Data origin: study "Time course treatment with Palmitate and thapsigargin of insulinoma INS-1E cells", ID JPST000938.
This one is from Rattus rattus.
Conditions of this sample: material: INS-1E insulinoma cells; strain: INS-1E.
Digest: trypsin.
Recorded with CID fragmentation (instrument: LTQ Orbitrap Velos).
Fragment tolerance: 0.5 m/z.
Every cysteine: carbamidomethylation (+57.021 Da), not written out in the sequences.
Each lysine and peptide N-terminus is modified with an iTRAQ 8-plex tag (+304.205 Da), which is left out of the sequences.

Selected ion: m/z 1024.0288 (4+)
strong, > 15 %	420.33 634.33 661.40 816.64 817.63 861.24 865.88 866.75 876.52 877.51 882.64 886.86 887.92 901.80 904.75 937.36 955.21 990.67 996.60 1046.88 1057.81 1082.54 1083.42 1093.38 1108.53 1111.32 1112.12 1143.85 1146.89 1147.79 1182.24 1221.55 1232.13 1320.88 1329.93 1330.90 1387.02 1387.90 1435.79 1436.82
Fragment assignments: {"y14^2+": 817.63, "y15^2+": 861.24, "y16^2+": 904.75, "y17^2+": 955.21, "y18^2+": 990.67, "y19^2+": 1046.88, "y20^2+": 1082.54, "y21^2+": 1111.32, "y22^2+": 1146.89, "y23^2+": 1182.24, "y24^2+": 1232.13, "y26^2+": 1329.93, "y26^3+": 886.86, "y28^2+": 1436.82, "b1": 420.33, "b5": 882.64, "b7": 1108.53, "b9": 1320.88, "b10": 1435.79, "b12^2+": 816.64, "b15^2+": 937.36, "b18^2+": 1057.81, "b19^2+": 1093.38, "b20^2+": 1143.85, "b8 or b22-18^2+": 1221.55}
Leading candidate: DVTFDPELVDPVVAAGALATSSGIVFFSNPAHPEYR
Reliability: high, 90%
Alternative assignments: nothing close
Formula: C180[13C]7H282N45[15N]O57
Theoretical neutral mass: 4092.0787 Da
Matched intensity: 66%
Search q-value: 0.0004
Observed mass: 4092.086 Da
Order taken from the database: V2-D5, P6-E7, P11-V12, G23-R36